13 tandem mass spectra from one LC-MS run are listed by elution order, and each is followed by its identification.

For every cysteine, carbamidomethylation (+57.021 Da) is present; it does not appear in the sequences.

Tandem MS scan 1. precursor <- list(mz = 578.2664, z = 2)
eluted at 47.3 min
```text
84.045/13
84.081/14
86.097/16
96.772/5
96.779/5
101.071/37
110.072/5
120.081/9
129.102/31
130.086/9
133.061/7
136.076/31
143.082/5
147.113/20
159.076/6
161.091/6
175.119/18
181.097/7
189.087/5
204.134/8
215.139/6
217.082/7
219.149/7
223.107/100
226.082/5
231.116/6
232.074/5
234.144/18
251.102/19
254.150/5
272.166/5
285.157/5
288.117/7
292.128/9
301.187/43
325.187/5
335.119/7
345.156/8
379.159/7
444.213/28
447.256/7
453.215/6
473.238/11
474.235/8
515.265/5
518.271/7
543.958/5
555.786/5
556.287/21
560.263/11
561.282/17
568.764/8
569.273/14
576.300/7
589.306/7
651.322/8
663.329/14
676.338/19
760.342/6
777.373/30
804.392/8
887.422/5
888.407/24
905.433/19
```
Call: SYQNSENVSK
ID confidence: 99%
Modifications: none
Formula: C47H74N14O20
Calculated monoisotopic mass: 1154.5204 Da
Share of listed intensity explained: 56%
Cleavages seen: 7 of 9
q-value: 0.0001
Fragment ions: 84.045 (immonium E-18), 84.081 (immonium K-17), 101.071 (immonium Q), 129.102 (y1-18), 130.086 (y1-17), 136.076 (immonium Y), 147.113 (y1), 189.087 (SE-28 internal), 217.082 (SE internal), 223.107 (a2), 234.144 (y2), 251.102 (b2), 292.128 (YQ internal), 379.159 (b3), 444.213 (y8-18^2+), 447.256 (y4), 453.215 (y8^2+), 576.300 (y5), 663.329 (y6), 760.342 (y7-17), 777.373 (y7), 887.422 (y8-18), 888.407 (y8-17), 905.433 (y8)

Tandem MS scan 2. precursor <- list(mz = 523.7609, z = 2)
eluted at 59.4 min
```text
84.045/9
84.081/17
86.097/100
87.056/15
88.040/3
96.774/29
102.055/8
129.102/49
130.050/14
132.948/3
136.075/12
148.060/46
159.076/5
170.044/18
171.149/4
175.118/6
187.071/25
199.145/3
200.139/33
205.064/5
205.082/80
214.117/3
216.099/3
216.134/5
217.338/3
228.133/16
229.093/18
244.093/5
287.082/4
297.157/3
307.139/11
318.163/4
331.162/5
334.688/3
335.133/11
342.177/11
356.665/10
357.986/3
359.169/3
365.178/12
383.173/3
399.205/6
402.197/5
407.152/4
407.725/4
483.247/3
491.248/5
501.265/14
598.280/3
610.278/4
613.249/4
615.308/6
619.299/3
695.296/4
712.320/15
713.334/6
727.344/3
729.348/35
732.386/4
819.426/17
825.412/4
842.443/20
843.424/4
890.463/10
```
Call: SKDAVNNIGE
ID confidence: 99%
Modifications: none
Formula: C42H71N13O18
Calculated monoisotopic mass: 1045.5040 Da
Share of listed intensity explained: 67%
Cleavages seen: 8 of 9
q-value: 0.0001
Fragment ions: 84.045 (immonium E-18), 84.081 (immonium K-17), 86.097 (immonium L/I), 87.056 (immonium N), 88.040 (immonium D), 102.055 (immonium E), 130.050 (y1-18), 148.060 (y1), 187.071 (y2-18), 200.139 (NI-28 internal), 205.082 (y2), 214.117 (VN internal), 216.134 (b2), 228.133 (NI internal), 229.093 (NN internal), 318.163 (y3), 331.162 (b3), 342.177 (NNI internal), 356.665 (b7-17^2+), 365.178 (b7^2+), 402.197 (b4), 501.265 (b5), 598.280 (b6-17), 615.308 (b6), 712.320 (b7-17), 729.348 (b7), 825.412 (b8-17), 842.443 (b8)

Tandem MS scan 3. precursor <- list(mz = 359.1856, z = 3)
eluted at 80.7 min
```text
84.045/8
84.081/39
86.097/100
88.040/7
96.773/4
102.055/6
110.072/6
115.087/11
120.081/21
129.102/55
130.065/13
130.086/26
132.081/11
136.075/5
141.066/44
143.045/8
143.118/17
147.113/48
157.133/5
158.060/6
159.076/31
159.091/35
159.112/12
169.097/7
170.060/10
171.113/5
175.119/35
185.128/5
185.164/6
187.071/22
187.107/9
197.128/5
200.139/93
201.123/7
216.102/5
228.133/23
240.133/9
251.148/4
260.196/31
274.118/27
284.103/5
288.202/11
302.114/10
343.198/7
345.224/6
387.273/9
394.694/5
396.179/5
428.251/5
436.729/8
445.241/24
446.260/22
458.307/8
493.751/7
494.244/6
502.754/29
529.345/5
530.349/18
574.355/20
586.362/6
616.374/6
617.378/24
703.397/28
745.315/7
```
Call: ADWEKGEIK
ID confidence: 99%
Modifications: none
Formula: C48H74N12O16
Calculated monoisotopic mass: 1074.5346 Da
Share of listed intensity explained: 54%
Cleavages seen: 7 of 8
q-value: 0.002
Fragment ions: 84.045 (immonium E-18), 84.081 (immonium K-17), 86.097 (immonium L/I), 88.040 (immonium D), 102.055 (immonium E), 129.102 (y1-18), 130.086 (y1-17), 147.113 (y1), 159.076 (a2), 159.091 (immonium W), 187.071 (b2), 260.196 (y2), 274.118 (DW-28 internal), 302.114 (DW internal), 343.198 (y6-18^2+), 428.251 (y4-18), 436.729 (y7-17^2+), 445.241 (y7^2+), 446.260 (y4), 493.751 (y8-18^2+), 494.244 (y8-17^2+), 502.754 (y8^2+), 574.355 (y5), 703.397 (y6)

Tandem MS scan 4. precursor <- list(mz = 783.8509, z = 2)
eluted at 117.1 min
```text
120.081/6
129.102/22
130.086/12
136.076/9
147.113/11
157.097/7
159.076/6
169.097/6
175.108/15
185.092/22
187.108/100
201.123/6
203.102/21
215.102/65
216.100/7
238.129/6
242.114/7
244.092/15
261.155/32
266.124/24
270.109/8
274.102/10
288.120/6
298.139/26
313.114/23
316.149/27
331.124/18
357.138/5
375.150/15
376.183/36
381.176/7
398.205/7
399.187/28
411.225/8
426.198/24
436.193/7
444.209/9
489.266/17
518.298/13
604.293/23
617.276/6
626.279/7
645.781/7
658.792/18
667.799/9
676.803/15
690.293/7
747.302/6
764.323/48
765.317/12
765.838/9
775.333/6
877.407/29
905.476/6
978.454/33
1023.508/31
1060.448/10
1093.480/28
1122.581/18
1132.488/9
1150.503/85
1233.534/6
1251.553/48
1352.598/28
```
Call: DVTTGDTLCDLNDK
ID confidence: 99%
Modifications: only the fixed ones
Formula: C62H103N17O28S
Calculated monoisotopic mass: 1565.6879 Da
Share of listed intensity explained: 69%
Cleavages seen: 11 of 13
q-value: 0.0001
Fragment ions: 129.102 (y1-18), 130.086 (y1-17), 147.113 (y1), 159.076 (TG internal), 175.108 (TT-28 internal), 185.092 (TT-18 internal), 187.108 (a2), 201.123 (VT internal), 203.102 (TT internal), 215.102 (b2), 274.102 (TGD internal), 298.139 (b3-18), 316.149 (b3), 375.150 (TTGD internal), 376.183 (y3), 399.187 (b4-18), 489.266 (y4), 604.293 (y5), 617.276 (y11-18^2+), 626.279 (y11^2+), 667.799 (y12-18^2+), 676.803 (y12^2+), 690.293 (b7), 747.302 (y6-17), 764.323 (y6), 775.333 (precursor-17^2+), 877.407 (y7), 978.454 (y8), 1093.480 (y9), 1132.488 (y10-18), 1150.503 (y10), 1233.534 (y11-18), 1251.553 (y11), 1352.598 (y12)

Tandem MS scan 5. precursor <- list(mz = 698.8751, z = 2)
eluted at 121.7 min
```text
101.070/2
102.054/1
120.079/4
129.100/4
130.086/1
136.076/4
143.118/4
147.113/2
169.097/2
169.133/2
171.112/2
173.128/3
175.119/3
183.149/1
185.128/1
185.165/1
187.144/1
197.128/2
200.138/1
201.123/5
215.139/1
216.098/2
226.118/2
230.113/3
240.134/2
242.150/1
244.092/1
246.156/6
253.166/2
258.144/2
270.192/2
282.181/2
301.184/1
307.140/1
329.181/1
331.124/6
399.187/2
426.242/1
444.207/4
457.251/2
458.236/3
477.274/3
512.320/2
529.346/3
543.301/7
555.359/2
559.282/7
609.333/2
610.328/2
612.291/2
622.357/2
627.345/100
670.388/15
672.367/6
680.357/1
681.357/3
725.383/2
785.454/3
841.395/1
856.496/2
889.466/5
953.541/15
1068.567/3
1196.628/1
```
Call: ISGADPALITPDAR
ID confidence: 99%
Modifications: none
Formula: C60H101N17O21
Calculated monoisotopic mass: 1395.7358 Da
Share of listed intensity explained: 29%
Cleavages seen: 11 of 13
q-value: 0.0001
Fragment ions: 173.128 (a2), 175.119 (y1), 201.123 (b2), 216.098 (SGA internal), 240.134 (b3-18), 244.092 (GAD internal), 246.156 (y2), 258.144 (b3), 282.181 (PAL internal), 301.184 (a4), 329.181 (b4), 331.124 (SGAD internal), 444.207 (b5), 458.236 (y4), 477.274 (y9^2+), 559.282 (y5), 672.367 (y6), 725.383 (b8), 785.454 (y7), 856.496 (y8), 953.541 (y9), 1068.567 (y10), 1196.628 (y12)

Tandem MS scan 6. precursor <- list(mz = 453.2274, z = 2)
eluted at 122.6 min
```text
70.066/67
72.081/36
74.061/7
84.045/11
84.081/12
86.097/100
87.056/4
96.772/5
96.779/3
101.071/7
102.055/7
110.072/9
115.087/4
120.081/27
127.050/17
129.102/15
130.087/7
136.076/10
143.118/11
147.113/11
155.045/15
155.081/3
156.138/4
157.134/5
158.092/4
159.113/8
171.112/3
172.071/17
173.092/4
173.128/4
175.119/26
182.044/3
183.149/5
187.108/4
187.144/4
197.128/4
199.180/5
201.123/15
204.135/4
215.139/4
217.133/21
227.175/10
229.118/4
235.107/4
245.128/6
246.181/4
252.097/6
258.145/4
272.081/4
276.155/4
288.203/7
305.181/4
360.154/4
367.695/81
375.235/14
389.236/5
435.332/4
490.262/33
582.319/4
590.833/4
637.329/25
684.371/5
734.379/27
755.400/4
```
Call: GNPFDSLR
ID confidence: 99%
Modifications: none
Formula: C39H60N12O13
Calculated monoisotopic mass: 904.4403 Da
Share of listed intensity explained: 63%
Cleavages seen: 6 of 7
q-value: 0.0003
Fragment ions: 70.066 (immonium P), 86.097 (immonium L/I), 87.056 (immonium N), 120.081 (immonium F), 155.045 (b2-17), 158.092 (y1-17), 172.071 (b2), 173.128 (SL-28 internal), 175.119 (y1), 201.123 (SL internal), 217.133 (PF-28 internal), 245.128 (PF internal), 252.097 (b3-17), 288.203 (y2), 360.154 (PFD internal), 367.695 (y6^2+), 375.235 (y3), 490.262 (y4), 637.329 (y5), 734.379 (y6)

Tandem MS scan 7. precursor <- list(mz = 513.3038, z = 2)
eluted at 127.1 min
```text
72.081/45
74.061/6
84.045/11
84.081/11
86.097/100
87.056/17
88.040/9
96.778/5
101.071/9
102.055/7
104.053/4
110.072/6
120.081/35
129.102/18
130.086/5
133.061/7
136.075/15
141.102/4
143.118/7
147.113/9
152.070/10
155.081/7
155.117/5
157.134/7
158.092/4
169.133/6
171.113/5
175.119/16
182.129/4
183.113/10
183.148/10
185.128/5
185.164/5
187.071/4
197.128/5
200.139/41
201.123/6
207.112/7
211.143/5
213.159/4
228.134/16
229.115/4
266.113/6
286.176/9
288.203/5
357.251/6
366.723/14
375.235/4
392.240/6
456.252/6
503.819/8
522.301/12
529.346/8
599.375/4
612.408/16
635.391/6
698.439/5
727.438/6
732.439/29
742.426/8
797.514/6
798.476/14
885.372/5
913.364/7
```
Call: NLADPVVGLK
ID confidence: 90%
Modifications: none
Formula: C46H80N12O14
Calculated monoisotopic mass: 1024.5917 Da
Share of listed intensity explained: 43%
Cleavages seen: 4 of 9
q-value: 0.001
Fragment ions: 72.081 (immonium V), 84.081 (immonium K-17), 86.097 (immonium L/I), 87.056 (a1), 88.040 (immonium D), 129.102 (y1-18), 130.086 (y1-17), 147.113 (y1), 200.139 (a2), 228.134 (b2), 612.408 (y6), 727.438 (y7), 798.476 (y8)

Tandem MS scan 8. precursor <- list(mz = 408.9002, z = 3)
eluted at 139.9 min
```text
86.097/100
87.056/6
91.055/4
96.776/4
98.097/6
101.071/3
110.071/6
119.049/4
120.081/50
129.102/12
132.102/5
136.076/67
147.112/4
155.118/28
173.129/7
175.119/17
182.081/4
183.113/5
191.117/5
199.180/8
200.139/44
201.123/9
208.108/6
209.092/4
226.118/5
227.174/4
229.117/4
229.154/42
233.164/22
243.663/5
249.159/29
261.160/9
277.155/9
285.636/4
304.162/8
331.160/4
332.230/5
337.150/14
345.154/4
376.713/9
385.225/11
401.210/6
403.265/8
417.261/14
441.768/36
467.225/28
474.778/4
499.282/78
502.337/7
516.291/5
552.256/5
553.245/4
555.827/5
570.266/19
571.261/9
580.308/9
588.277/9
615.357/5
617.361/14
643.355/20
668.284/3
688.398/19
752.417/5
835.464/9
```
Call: NIDLPRPFPR
ID confidence: 99%
Modifications: none
Formula: C56H89N17O14
Calculated monoisotopic mass: 1223.6775 Da
Share of listed intensity explained: 41%
Cleavages seen: 6 of 9
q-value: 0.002
Fragment ions: 86.097 (immonium L/I), 87.056 (a1), 120.081 (immonium F), 175.119 (y1), 200.139 (a2), 201.123 (ID-28 internal), 229.117 (ID internal), 376.713 (y6-17^2+), 385.225 (y6^2+), 441.768 (y7^2+), 499.282 (y8^2+), 516.291 (y4), 555.827 (y9^2+), 752.417 (y6-17)
Probable co-eluting peptide: LRFPEIYER (3+, m/z 408.22): 304.162 (y2), 417.261 (b3), 467.225 (y3), 580.308 (y4), 643.355 (b5)

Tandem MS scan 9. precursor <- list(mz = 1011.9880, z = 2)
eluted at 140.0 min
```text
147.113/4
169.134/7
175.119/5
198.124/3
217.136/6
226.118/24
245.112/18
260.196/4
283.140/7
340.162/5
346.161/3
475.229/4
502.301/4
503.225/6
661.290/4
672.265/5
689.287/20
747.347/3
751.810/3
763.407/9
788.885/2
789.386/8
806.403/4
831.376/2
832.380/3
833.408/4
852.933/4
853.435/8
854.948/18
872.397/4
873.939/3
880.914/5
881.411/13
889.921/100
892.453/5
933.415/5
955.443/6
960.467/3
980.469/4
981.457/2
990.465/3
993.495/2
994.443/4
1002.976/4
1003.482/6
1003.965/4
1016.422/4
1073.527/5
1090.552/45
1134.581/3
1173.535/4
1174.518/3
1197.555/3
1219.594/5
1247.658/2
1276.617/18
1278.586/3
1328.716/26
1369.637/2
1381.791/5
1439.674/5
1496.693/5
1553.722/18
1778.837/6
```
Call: LMPQGGYGEPTEGGFNQIK
ID confidence: 99%
Modifications: none
Formula: C89H135N23O29S
Calculated monoisotopic mass: 2021.9517 Da
Share of listed intensity explained: 62%
Cleavages seen: 14 of 18
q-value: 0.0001
Fragment ions: 147.113 (y1), 198.124 (PQ-28 internal), 217.136 (a2), 226.118 (PQ internal), 260.196 (y2), 283.140 (PQG internal), 340.162 (PQGG internal), 502.301 (y4), 503.225 (PQGGY internal), 747.347 (b7), 763.407 (y7), 832.380 (y16-18^2+), 880.914 (y17-18^2+), 881.411 (y17-17^2+), 889.921 (y17^2+), 892.453 (y8), 933.415 (b9), 955.443 (y18^2+), 993.495 (y9), 1002.976 (precursor-18^2+), 1003.482 (precursor-18^2+ isotope), 1073.527 (y10-17), 1090.552 (y10), 1219.594 (y11), 1276.617 (y12), 1439.674 (y13), 1496.693 (y14), 1553.722 (y15), 1778.837 (y17)

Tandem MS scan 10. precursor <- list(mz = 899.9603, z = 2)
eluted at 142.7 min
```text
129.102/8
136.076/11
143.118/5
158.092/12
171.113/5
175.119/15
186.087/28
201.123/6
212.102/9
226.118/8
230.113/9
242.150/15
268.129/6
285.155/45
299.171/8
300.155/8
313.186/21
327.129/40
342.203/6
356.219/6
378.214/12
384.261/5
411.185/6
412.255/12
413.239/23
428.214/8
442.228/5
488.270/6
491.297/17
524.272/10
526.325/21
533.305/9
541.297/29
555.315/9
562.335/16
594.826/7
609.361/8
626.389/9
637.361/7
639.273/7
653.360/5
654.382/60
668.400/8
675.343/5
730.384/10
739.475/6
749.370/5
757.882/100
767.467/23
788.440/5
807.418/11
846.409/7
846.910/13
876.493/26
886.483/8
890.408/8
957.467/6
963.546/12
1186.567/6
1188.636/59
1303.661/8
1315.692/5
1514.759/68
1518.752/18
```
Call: NAVPNDPQSPFVTSGLR
ID confidence: 90%
Modifications: none
Formula: C78H123N23O26
Calculated monoisotopic mass: 1797.9010 Da
Share of listed intensity explained: 49%
Cleavages seen: 7 of 16
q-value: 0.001
Fragment ions: 143.118 (AV-28 internal), 158.092 (a2), 171.113 (AV internal), 175.119 (y1), 186.087 (b2), 201.123 (VT internal), 212.102 (PN internal), 226.118 (PQ internal), 268.129 (b3-17), 285.155 (b3), 327.129 (PND internal), 533.305 (y5), 594.826 (y11^2+), 639.273 (PNDPQS internal), 749.370 (y14-17^2+), 757.882 (y14^2+), 807.418 (y15^2+), 876.493 (y8), 1188.636 (y11), 1303.661 (y12), 1514.759 (y14)

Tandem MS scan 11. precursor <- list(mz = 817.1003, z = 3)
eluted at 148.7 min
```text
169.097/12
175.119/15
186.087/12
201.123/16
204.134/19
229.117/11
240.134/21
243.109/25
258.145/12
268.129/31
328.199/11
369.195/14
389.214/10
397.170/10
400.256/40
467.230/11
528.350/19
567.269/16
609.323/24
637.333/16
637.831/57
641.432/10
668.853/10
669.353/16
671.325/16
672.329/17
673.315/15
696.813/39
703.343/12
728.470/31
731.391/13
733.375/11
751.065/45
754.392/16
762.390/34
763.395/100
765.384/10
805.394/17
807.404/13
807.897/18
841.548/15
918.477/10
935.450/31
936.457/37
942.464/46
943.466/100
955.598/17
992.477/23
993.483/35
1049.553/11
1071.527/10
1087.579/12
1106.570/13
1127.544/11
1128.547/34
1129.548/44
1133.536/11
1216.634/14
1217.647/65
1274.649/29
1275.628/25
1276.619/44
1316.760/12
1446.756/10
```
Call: TPHGVNAQQAEVDFNLSIKPVGK
ID confidence: 90%
Modifications: none
Formula: C108H173N31O34
Calculated monoisotopic mass: 2448.2761 Da
Share of listed intensity explained: 17%
Cleavages seen: 11 of 22
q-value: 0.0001
Fragment ions: 204.134 (y2), 400.256 (y4), 467.230 (b9^2+), 528.350 (y5), 567.269 (b11^2+), 641.432 (y6), 728.470 (y7), 751.065 (y21^3+), 805.394 (b8), 841.548 (y8), 955.598 (y9), 1133.536 (b11), 1316.760 (y12)

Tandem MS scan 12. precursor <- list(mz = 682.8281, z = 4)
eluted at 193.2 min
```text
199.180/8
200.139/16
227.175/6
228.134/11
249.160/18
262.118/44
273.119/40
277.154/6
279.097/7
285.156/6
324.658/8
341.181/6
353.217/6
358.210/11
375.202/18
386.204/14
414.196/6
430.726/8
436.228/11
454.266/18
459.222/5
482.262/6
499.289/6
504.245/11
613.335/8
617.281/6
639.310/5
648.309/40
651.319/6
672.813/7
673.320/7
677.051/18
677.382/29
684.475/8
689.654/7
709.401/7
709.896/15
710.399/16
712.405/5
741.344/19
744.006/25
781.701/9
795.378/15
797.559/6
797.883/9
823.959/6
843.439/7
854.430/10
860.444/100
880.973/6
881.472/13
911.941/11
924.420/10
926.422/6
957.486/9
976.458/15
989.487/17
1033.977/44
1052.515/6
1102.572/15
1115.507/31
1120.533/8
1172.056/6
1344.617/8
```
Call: TGNLLYDEDLLHYEKEFPDNFR
ID confidence: 99%
Modifications: none
Formula: C124H178N30O40
Calculated monoisotopic mass: 2727.2817 Da
Share of listed intensity explained: 56%
Cleavages seen: 15 of 21
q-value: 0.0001
Fragment ions: 199.180 (LL-28 internal), 200.139 (NL-28 internal), 227.175 (LL internal), 228.134 (NL internal), 249.160 (LY-28 internal), 262.118 (NF internal), 273.119 (b3), 277.154 (LY internal), 279.097 (YD internal), 285.156 (GNL internal), 324.658 (y5^2+), 358.210 (a4), 386.204 (b4), 436.228 (y3), 482.262 (b5-17), 499.289 (b5), 648.309 (y5), 672.813 (y10^2+), 673.320 (y10^2+ isotope), 689.654 (y16^3+), 741.344 (y11^2+), 744.006 (y17^3+), 781.701 (y18^3+), 795.378 (y6), 797.883 (y12^2+), 854.430 (y13^2+), 911.941 (y14^2+), 924.420 (y7), 976.458 (y15^2+), 1033.977 (y16^2+), 1052.515 (y8), 1115.507 (y17^2+), 1172.056 (y18^2+), 1344.617 (y10)

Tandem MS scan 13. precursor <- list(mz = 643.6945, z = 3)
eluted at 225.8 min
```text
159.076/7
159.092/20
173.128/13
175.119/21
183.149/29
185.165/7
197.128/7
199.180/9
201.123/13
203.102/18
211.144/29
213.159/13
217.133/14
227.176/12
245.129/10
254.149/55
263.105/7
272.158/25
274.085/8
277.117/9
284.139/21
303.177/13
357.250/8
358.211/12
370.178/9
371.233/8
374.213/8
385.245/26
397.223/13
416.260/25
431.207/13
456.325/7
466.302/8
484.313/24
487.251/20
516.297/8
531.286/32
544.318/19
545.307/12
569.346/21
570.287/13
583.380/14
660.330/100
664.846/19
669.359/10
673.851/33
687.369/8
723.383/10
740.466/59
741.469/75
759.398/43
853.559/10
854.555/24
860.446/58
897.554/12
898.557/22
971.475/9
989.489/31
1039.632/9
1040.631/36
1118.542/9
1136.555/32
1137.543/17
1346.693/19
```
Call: ASLLVVPLFETVEDLQR
ID confidence: 99%
Modifications: none
Formula: C88H145N21O27
Calculated monoisotopic mass: 1928.0619 Da
Share of listed intensity explained: 62%
Cleavages seen: 14 of 16
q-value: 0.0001
Fragment ions: 159.076 (b2), 173.128 (SL-28 internal), 175.119 (y1), 183.149 (PL-28 internal), 185.165 (LV-28 internal), 197.128 (VP internal), 199.180 (LL-28 internal), 201.123 (SL internal), 211.144 (PL internal), 213.159 (LV internal), 227.176 (LL internal), 254.149 (b3-18), 272.158 (b3), 277.117 (FE internal), 303.177 (y2), 357.250 (a4), 358.211 (PLF internal), 385.245 (b4), 416.260 (y3), 466.302 (b5-18), 484.313 (b5), 487.251 (PLFE internal), 531.286 (y4), 583.380 (b6), 660.330 (y5), 664.846 (y11-18^2+), 673.851 (y11^2+), 687.369 (PLFETV internal), 723.383 (y12^2+), 759.398 (y6), 860.446 (y7), 971.475 (y8-18), 989.489 (y8), 1118.542 (y9-18), 1136.555 (y9), 1346.693 (y11)

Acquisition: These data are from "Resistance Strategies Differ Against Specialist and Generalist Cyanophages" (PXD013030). The sample: organism: Synechococcus; treatment: cyanophage infection. Proteolytic enzyme: trypsin. The fragmentation method was HCD, and the measurements were made on Q Exactive.